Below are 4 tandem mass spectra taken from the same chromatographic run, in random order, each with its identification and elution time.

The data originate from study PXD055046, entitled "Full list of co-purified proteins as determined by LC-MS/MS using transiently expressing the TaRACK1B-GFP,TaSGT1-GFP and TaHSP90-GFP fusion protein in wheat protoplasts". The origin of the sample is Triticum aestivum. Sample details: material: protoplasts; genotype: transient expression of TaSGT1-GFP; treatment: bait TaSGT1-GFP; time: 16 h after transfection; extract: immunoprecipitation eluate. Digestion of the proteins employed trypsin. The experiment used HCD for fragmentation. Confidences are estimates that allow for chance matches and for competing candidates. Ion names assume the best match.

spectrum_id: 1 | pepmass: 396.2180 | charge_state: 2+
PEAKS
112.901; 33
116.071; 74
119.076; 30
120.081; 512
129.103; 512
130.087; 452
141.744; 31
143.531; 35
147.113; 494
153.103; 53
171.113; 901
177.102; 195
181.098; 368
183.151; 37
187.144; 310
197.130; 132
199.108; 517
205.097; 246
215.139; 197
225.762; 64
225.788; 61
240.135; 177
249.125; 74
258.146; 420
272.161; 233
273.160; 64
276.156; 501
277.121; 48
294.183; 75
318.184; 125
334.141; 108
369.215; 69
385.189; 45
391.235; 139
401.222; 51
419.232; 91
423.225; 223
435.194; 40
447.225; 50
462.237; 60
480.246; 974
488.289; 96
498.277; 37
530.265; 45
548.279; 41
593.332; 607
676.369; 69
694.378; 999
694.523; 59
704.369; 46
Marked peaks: 120.081 imm(F); 129.103 y1-H2O; 130.087 y1-NH3; 147.113 y1; 171.113 a2; 177.102 internal-GF-CO; 181.098 b2-H2O; 187.144 internal-TI-CO; 197.130 internal-TI-H2O; 199.108 b2; 205.097 internal-GF; 215.139 internal-TI; 249.125 internal-FE-CO; 258.146 y2-H2O; 272.161 internal-TIG; 276.156 y2; 277.121 internal-FE; 294.183 b3-H2O; 318.184 internal-IGF; 334.141 internal-GFE; 369.215 b4; 419.232 internal-TIGF; 423.225 y3; 447.225 internal-IGFE; 462.237 y4-H2O; 480.246 y4; 498.277 b5-H2O; 593.332 y5; 676.369 y6-H2O; 694.378 y6
Match: PTIGFEK
Confidence: very strong, 99%
Alternatives: none
Retention time: 62.1 min

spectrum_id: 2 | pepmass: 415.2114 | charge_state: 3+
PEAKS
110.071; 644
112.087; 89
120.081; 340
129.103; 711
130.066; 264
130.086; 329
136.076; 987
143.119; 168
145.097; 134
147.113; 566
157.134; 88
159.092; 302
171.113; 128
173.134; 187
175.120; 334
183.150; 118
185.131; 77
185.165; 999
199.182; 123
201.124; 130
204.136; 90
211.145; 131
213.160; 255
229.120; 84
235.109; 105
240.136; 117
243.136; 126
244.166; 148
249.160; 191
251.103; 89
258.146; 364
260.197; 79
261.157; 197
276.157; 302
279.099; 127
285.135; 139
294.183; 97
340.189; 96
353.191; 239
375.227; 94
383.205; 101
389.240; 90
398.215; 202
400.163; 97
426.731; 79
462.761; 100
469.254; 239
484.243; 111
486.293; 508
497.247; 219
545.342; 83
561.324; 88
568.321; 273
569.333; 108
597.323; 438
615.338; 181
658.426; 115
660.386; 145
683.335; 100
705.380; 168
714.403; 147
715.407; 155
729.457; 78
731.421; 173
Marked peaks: 110.071 imm(H); 120.081 imm(F); 129.103 y1-H2O; 130.086 y1-NH3; 136.076 imm(Y); 147.113 y1; 204.136 y2; 249.160 a2; 261.157 y3; 353.191 y7^2+; 398.215 y4; 400.163 internal-DFH; 426.731 y8^2+; 469.254 y5; 484.243 y9^2+; 568.321 y6; 705.380 y7
Match: LYDFHVAHGGK
Confidence: very strong, 99%
Alternatives: none
Retention time: 24.3 min

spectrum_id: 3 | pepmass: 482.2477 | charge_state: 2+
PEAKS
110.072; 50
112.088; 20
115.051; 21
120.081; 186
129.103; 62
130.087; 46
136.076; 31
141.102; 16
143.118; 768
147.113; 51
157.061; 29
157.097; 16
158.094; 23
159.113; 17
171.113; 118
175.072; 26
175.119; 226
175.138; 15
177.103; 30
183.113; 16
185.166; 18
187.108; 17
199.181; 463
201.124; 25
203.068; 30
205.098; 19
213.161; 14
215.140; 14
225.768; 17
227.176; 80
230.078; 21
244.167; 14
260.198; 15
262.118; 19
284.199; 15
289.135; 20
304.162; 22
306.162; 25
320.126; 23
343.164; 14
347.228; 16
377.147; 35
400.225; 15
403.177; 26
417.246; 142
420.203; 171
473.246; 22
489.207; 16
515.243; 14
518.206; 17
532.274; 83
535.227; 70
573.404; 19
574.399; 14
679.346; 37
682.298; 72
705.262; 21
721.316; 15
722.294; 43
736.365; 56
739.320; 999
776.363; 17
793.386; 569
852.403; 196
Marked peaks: 112.088 imm(R-NH3); 115.051 internal-GG; 120.081 imm(F); 143.118 a2; 158.094 y1-NH3; 171.113 b2; 175.119 y1; 177.103 internal-GF-CO; 205.098 internal-GF; 262.118 internal-GGF; 304.162 y2; 320.126 internal-GFD; 377.147 internal-GGFD; 417.246 y3; 473.246 p-H2O^2+; 515.243 y4-NH3; 532.274 y4; 679.346 y5; 736.365 y6; 776.363 y7-NH3; 793.386 y7
Match: GIGGFDLER
Confidence: very strong, 99%
Alternatives: none
Retention time: 38.7 min

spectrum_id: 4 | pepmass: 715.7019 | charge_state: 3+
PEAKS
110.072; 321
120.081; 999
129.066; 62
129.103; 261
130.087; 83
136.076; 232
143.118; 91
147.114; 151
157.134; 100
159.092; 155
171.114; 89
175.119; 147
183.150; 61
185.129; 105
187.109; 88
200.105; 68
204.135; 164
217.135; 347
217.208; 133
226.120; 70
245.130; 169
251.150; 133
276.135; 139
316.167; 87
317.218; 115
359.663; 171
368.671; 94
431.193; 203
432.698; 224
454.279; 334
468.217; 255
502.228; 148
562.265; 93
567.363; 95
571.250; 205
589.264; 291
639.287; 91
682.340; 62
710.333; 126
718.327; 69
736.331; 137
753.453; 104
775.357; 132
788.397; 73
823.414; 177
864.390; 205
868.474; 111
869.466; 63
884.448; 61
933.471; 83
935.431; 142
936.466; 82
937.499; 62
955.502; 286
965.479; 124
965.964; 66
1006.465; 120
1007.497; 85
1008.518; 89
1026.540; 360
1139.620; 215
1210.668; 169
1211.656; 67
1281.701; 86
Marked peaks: 110.072 imm(H); 120.081 imm(F); 129.103 y1-H2O; 130.087 y1-NH3; 143.118 internal-LG-CO; 147.114 y1; 157.134 internal-AL-CO; 159.092 imm(W); 171.114 internal-LG; 185.129 internal-AL; 187.109 y2-NH3; 200.105 internal-QA; 204.135 y2; 217.135 a2; 245.130 b2; 251.150 internal-LH; 276.135 internal-FQ; 316.167 b3; 317.218 y3; 431.193 b4; 454.279 y4; 502.228 b5; 567.363 y5; 571.250 b6-H2O; 589.264 b6; 718.327 b7-H2O; 736.331 b7; 753.453 y6; 864.390 b8; 868.474 y7; 935.431 b9; 937.499 y8-H2O; 955.502 y8; 1006.465 b10; 1008.518 y9-H2O; 1026.540 y9; 1139.620 y10; 1210.668 y11; 1281.701 y12
Match: PFADASFQAALASDWLHLGK
Confidence: strong, 90%
Alternatives: none
Retention time: 66.2 min